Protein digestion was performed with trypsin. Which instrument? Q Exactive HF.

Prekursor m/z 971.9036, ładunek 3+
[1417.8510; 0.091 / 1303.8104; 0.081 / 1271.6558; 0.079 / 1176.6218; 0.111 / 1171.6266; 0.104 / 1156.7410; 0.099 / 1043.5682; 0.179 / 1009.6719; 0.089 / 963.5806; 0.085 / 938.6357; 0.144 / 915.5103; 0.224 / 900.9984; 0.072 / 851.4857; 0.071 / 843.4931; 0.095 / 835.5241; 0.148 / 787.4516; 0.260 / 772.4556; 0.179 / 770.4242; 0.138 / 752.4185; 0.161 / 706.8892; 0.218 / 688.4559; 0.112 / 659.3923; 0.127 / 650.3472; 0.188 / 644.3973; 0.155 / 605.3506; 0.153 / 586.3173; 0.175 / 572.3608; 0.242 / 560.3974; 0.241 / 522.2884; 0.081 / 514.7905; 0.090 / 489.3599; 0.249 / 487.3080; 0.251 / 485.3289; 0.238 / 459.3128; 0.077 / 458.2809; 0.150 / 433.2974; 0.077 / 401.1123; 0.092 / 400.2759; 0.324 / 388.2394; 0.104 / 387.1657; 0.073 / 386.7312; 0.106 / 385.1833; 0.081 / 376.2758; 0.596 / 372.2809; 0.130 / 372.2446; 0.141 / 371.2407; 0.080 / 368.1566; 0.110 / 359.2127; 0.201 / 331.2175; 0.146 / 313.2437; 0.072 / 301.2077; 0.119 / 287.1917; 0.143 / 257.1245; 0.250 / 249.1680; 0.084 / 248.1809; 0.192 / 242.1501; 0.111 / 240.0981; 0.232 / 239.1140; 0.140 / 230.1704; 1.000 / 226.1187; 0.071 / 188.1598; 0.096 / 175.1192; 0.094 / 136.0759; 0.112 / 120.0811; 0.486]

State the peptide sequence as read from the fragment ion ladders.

Precursor neutral mass is 2912.689 Da (m/z 971.9036, charge state 3+).

y ions in order from the C-terminus, measured from water plus a proton (19.018):
y1 376.2758: +357.2580 = K(+229.16)
y2 489.3599: +113.0841 = L/I
y3 560.3974: +71.0375 = A
y4 688.4559: +128.0585 = Q
y5 835.5241: +147.0682 = F
y6 963.5806: +128.0565 = Q
Difference between MH+ and the last y ion: 1950.12 = a gap (residues unknown)

b series, reading in from the N-terminus, initial value a proton (1.007):
b1 301.2077: +300.2004 = A with the terminal +229.16
b2 372.2446: +71.0369 = A
b3 485.3289: +113.0843 = L/I
b4 572.3608: +87.0319 = S
b5 659.3923: +87.0315 = S
b6 787.4516: +128.0593 = Q
b7 915.5103: +128.0587 = Q
b8 1043.5682: +128.0579 = Q
b9 1171.6266: +128.0584 = Q

From b 1171.6266, y 963.5806 and the neutral mass: 779.50 = a gap (residues unknown)

These singly charged ions give only part of the sequence: (+229.16)-AALSSQQQQ[779.50]QFQALK(+229.16). Read L as L or I.

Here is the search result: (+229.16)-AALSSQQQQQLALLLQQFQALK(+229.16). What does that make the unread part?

Gap 779.50 -> QLALLLQ (779.491)
The whole peptide comes to 2912.685 Da, against 2912.689 measured.

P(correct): 99%
Fragment annotation:
- 376.2758: y1
- 489.3599: y2
- 560.3974: y3
- 688.4559: y4
- 835.5241: y5
- 963.5806: y6
- 301.2077: b1
- 372.2446: b2
- 485.3289: b3
- 572.3608: b4
- 659.3923: b5
- 787.4516: b6
- 915.5103: b7
- 1043.5682: b8
- 1171.6266: b9
- 770.4242: b6-NH3
- 385.1833: int. QQQ
- 120.0811: imm. F
- 230.1704: whole tag